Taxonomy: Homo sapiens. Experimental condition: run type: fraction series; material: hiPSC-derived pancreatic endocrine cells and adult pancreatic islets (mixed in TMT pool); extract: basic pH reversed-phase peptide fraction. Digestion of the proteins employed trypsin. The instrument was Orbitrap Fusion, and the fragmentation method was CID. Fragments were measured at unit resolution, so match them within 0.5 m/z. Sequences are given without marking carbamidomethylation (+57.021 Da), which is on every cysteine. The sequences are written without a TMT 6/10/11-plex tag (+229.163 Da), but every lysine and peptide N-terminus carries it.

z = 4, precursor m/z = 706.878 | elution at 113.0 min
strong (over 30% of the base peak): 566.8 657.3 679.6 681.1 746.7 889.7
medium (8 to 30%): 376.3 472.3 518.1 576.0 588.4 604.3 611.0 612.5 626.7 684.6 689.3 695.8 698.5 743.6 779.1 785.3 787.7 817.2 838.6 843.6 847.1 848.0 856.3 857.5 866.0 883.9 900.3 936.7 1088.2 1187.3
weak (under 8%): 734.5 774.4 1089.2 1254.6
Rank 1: EIPTDAPWEAQHADKWDK
Estimated confidence: 99%
Modified residues: only the fixed ones
Molecular formula: C120[13C]12H197N28[15N]3O37
Backbone bonds with an ion: 11 of 17
Protein: Amine oxidase [flavin-containing] A (MAOA, P21397)
Position in protein: 137-154
Organism: Homo sapiens
Residues the ladder does not order: E1-I2, P3-D5, D14-D17
Annotation: y(1)+ 376.3, y(6)++ 611.0, y(7)++ 679.6, y(8)++ 743.6, y(9)++ 779.1, y(10)++ 843.6, y(11)++ 936.7, y(12)+++ 657.3, y(13)+++ 681.1, b(2)+ 472.3, b(5)+ 785.3, b(6)+ 856.3, b(11)++ 734.5, b(13)++ 838.6